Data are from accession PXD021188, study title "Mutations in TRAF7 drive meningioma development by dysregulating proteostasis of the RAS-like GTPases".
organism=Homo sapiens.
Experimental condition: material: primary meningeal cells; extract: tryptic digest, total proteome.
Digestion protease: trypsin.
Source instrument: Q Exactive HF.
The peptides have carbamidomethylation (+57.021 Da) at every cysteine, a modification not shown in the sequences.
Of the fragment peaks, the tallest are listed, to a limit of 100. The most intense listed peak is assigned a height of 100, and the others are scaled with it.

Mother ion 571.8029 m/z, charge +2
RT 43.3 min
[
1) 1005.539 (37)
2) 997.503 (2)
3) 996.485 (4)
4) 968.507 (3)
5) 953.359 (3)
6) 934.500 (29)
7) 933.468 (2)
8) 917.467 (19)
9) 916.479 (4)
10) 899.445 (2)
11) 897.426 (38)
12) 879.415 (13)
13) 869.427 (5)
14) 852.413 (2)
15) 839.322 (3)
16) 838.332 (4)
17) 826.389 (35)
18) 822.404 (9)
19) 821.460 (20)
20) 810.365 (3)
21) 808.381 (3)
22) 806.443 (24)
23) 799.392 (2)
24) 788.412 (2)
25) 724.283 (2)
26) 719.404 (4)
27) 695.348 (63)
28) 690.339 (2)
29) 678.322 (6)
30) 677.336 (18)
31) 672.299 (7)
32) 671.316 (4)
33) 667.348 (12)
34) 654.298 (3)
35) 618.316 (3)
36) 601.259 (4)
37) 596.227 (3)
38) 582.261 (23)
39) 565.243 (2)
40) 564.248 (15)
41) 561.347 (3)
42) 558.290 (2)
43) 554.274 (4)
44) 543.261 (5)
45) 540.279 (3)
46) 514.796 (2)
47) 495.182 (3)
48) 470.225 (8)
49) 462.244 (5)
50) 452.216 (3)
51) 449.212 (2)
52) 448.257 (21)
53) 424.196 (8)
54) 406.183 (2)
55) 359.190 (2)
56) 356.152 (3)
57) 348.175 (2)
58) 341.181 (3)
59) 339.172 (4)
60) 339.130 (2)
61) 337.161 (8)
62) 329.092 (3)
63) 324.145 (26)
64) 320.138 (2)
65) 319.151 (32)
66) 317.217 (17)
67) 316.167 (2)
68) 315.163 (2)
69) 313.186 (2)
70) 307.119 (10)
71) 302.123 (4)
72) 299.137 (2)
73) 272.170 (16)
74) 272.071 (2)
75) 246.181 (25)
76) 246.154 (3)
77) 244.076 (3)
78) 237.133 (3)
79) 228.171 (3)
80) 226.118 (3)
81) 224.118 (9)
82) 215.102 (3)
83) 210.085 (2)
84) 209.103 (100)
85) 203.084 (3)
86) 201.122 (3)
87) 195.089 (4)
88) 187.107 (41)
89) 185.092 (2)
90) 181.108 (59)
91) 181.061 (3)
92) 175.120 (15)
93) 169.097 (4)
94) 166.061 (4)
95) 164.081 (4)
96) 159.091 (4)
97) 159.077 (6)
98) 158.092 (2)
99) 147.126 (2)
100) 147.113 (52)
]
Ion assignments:
- 147.113: y1 +K
- 246.181: y2 +V
- 317.217: y3 +A
- 448.257: y4 +M
- 561.347: y5 +I
- 719.404: y7 +GT
- 806.443: y8 +S
- 934.500: y9 +Q
- 1005.539: y10 +A
- 209.103: b2 +HA
- 337.161: b3 +Q
- 424.196: b4 +S
- 582.261: b6 +GT
- 695.348: b7 +I
- 348.175: b7++
- 826.389: b8 +M
- 897.426: b9 +A
- 449.212: b9++
- 996.485: b10 +V
- 228.171: y2-H2O
- 916.479: y9-H2O
- 917.467: y9-NH3
- 319.151: b3-H2O
- 320.138: b3-NH3
- 406.183: b4-H2O
- 564.248: b6-H2O
- 565.243: b6-NH3
- 677.336: b7-H2O
- 678.322: b7-NH3
- 339.172: b7-H2O++
- 808.381: b8-H2O
- 879.415: b9-H2O
- 181.108: a2
- 667.348: a7
- 869.427: a9
- 159.077: int(GT)
- 203.084: int(MA)
- 316.167: int(IMA)
- 359.190: int(SGTI)
Likeliest peptide: HAQSGTIMAVK, probability 99%
Chemical formula: C48H83N15O15S | Error: -0.1 ppm | Explained intensity: 70% | Bonds covered: 9 of 10 | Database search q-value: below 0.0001 | From protein: Dual specificity mitogen-activated protein kinase kinase 3 (MAP2K3, P46734) | Location: 83-93 | Taxon: Homo sapiens